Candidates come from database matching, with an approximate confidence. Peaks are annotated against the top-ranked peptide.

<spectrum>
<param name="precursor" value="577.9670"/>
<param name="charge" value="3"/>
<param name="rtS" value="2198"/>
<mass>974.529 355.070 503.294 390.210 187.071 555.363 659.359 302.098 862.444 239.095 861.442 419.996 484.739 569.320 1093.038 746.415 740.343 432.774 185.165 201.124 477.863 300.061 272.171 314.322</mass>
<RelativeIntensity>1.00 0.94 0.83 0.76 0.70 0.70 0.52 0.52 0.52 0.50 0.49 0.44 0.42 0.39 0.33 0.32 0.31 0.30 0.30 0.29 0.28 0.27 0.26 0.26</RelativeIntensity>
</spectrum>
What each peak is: 390.210 -> y4 | 503.294 -> y5 +L | 746.415 -> y8 +GSV | 861.442 -> y9 +D | 974.529 -> y10 +L | 659.359 -> y14++ | 187.071 -> b2 +DA | 302.098 -> b3 +D | 484.739 -> b10-H2O++ | 201.124 -> int(LS) | 862.444 -> y9 isotope
Top hit: DADLSGAKLDGSVLAGSR
Posterior probability: 0.90
Modified residues: none; Formula: C71H122N22O28; Theoretical neutral mass: 1730.8799 Da; Precursor mass error: -0.4 ppm; Intensity explained: 55%; Cleavages seen: 8 of 17; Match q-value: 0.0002; Source protein: Pentapeptide repeat family protein (CT0918, Q8KDX6); Position in protein: 49-66

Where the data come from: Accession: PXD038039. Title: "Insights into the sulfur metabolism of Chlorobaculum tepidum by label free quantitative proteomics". The biological material was derived from Chlorobaculum tepidum TLS. The sample: material: extracellular sulfur globules; time: 20 hours post incubation. Proteolysis: trypsin. The experiment used HCD for fragmentation.